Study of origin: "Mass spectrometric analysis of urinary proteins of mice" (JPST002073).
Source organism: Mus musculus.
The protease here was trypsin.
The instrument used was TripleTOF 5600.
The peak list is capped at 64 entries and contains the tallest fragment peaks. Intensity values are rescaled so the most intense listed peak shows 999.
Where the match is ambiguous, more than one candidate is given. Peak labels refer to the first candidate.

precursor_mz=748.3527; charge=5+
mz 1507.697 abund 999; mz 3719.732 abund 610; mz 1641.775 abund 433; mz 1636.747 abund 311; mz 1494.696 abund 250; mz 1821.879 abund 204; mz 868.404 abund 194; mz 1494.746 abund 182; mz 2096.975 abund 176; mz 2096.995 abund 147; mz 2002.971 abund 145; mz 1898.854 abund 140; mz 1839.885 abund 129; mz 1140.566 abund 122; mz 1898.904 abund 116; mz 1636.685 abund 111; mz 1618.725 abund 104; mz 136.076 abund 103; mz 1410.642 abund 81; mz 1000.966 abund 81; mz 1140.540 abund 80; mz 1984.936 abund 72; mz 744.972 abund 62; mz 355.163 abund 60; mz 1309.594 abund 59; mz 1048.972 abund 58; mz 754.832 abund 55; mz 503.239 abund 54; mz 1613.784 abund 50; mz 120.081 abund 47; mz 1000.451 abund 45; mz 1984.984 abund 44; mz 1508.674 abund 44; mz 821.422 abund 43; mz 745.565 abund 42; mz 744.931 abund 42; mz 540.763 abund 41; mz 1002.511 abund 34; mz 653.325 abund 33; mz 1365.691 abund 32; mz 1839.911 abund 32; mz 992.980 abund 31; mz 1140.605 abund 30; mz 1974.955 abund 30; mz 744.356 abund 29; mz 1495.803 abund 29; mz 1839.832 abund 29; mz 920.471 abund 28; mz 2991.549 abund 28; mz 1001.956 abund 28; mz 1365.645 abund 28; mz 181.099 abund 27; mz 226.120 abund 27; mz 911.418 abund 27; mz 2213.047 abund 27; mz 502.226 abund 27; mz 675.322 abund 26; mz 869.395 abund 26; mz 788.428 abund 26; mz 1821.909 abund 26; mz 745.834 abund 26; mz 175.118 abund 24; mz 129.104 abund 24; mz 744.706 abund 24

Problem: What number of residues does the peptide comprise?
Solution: It has 31 residues.

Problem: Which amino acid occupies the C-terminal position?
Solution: It is arginine (R).

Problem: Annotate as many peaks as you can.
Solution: y1+ +R at 175.118; y8++ at 540.763; y10+ +ND at 1309.594; y11+ +T at 1410.642; y12+ +P at 1507.697; y12+++ at 503.239; y13+ +E at 1636.747; y14++ +V at 868.404; y15+ +Y at 1898.854; y16++ +T at 1000.451; y17+ +P at 2096.975; y17++ at 1048.972; b6+ at 675.322; b7+ +L at 788.428; b10+ +SHQ at 1140.566; b12+ +PQ at 1365.691; b13+ +E at 1494.696; b14+ +F at 1641.775; b16+ +PT at 1839.885; b17+ +Y at 2002.971; b19+++ +VE at 744.356; y12-NH3++ at 745.834; y13-H2O+ at 1618.725; b16-H2O+ at 1821.879; b17-H2O+ at 1984.936; b17-H2O++ at 992.980; b19-H2O+ at 2213.047; a14+ at 1613.784; a17+ at 1974.955; internal QP at 226.120; internal PQE at 355.163; internal PQEF at 502.226; immonium F at 120.081; immonium Y at 136.076

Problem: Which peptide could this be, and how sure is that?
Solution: {"KLC[Carbamidomethyl]MAALSHQPQEFPTYVEPTNDEIC[Carbamidomethyl]EAFRR": "high"}